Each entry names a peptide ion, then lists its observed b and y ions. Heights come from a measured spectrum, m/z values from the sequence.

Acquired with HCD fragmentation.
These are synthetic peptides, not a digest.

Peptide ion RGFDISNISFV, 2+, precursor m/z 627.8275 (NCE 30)
118.086,120 (y1)
265.155,869 (y2)
295.158,40 (b5++)
338.674,50 (b6++)
352.187,100 (y3)
361.198,20 (b3)
395.696,60 (b7++)
452.238,90 (b8++)
476.225,270 (b4)
495.754,230 (b9++)
589.309,340 (b5)
676.341,240 (b6)
790.384,989 (b7)
903.468,529 (b8)
990.500,999 (b9)
1137.569,150 (b10)

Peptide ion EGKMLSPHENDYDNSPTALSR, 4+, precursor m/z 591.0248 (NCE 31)
175.119,70 (y1)
262.151,80 (y2)
315.166,30 (b3)
322.690,390 (y6++)
366.206,20 (y7++)
375.235,170 (y3)
446.207,60 (b4)
446.272,310 (y4)
505.242,10 (b9++)
547.320,420 (y5)
559.291,70 (b5)
562.264,20 (b10++)
573.242,30 (b15+++)
619.777,150 (b11++)
644.373,999 (y6)
646.323,40 (b6)
701.309,60 (b12++)
731.405,60 (y7)
758.822,200 (b13++)
815.844,100 (b14++)
845.448,30 (y8)
859.360,40 (b15++)
880.435,20 (b8)
1009.477,20 (b9)

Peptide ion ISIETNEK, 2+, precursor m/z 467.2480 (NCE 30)
147.113,20 (y1)
201.123,260 (b2)
276.155,40 (y2)
367.190,50 (y6++)
390.198,70 (y3)
491.246,250 (y4)
620.289,400 (y5)
733.373,549 (y6)
820.405,999 (y7)

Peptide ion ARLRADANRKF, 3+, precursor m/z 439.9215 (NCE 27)
166.086,54 (y1)
249.169,71 (b4++)
294.181,71 (y2)
318.185,71 (y5++)
342.201,999 (b6++)
377.720,36 (b7++)
411.217,18 (y7++)
434.741,54 (b8++)
512.792,107 (b9++)
545.809,196 (y9++)
564.325,36 (y4)
635.362,482 (y5)
750.389,18 (y6)
821.426,36 (y7)

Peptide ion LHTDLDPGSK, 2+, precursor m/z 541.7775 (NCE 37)
147.113,40 (y1)
234.145,90 (y2)
251.150,470 (b2)
291.166,100 (y3)
352.198,60 (b3)
388.219,999 (y4)
467.225,40 (b4)
485.235,30 (y9++)
503.246,20 (y5)
580.309,10 (b5)
616.330,20 (y6)
695.336,40 (b6)
731.357,20 (y7)
832.405,80 (y8)

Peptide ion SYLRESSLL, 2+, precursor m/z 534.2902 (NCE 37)
132.102,579 (y1)
245.186,110 (y2)
251.103,150 (b2)
364.187,30 (b3)
520.288,130 (b4)
649.330,80 (b5)
704.394,160 (y6)
736.362,180 (b6)
817.478,380 (y7)
823.394,999 (b7)
936.479,260 (b8)
980.541,20 (y8)

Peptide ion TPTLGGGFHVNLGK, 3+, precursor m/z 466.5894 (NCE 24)
147.113,48 (y1)
199.108,338 (b2)
204.134,81 (y2)
300.155,48 (b3)
317.218,16 (y3)
334.198,81 (y6++)
413.239,48 (b4)
431.261,97 (y4)
434.719,64 (b9++)
436.243,16 (y8++)
464.754,97 (y9++)
484.253,32 (b10++)
493.264,999 (y10++)
530.330,129 (y5)
541.275,32 (b11++)
549.806,580 (y11++)
600.330,821 (y12++)
626.328,16 (b13++)
648.857,226 (y13++)
667.389,64 (y6)
731.372,16 (b8)
928.500,32 (y9)
985.521,145 (y10)

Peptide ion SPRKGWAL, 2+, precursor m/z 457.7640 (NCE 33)
132.102,490 (y1)
185.092,50 (b2)
203.139,470 (y2)
263.658,10 (b5++)
341.193,130 (b3)
356.698,470 (b6++)
389.218,10 (y3)
392.217,999 (b7++)
414.248,230 (y7++)
469.288,160 (b4)
526.310,240 (b5)
574.335,50 (y5)
712.389,519 (b6)
730.436,80 (y6)
783.426,330 (b7)
827.489,50 (y7)

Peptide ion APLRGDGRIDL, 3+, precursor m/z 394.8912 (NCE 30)
132.102,30 (y1)
169.097,30 (b2)
247.129,20 (y2)
334.180,20 (b7++)
451.246,270 (y8++)
507.788,839 (y9++)
526.286,20 (b10++)
556.315,999 (y10++)
573.336,80 (y5)
745.384,30 (y7)